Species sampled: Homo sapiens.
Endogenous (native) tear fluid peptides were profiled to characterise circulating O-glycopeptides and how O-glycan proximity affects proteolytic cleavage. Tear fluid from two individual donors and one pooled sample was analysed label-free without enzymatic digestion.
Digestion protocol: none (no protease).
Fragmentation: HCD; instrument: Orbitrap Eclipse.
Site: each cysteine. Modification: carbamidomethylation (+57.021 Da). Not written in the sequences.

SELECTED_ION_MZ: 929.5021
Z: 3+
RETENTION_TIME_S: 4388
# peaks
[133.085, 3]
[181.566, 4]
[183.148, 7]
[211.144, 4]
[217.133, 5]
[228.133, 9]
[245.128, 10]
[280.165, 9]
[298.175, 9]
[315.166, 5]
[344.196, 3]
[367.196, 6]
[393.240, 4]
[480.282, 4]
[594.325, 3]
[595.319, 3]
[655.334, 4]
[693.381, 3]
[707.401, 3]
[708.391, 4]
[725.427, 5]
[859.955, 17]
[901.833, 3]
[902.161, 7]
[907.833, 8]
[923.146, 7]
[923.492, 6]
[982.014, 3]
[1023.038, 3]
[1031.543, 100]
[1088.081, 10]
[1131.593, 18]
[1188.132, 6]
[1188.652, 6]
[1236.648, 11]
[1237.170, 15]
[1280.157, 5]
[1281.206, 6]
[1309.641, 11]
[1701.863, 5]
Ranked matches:
#1 SLPKVSYVKAIDIWMAVCLLFVFS (60%)
Measured neutral mass: 2785.484 Da
Fragment matches:
183.15 → internal LP-CO
211.14 → internal LP
280.17 → b3-H2O
298.18 → b3
594.33 → y5-H2O
707.40 → y6-H2O
725.43 → y6
923.49 → precursor-H2O^3
1023.04 → b18-NH3^2
1031.54 → b18^2
1088.08 → b19^2
1131.59 → y19^2
1236.65 → y21-NH3^2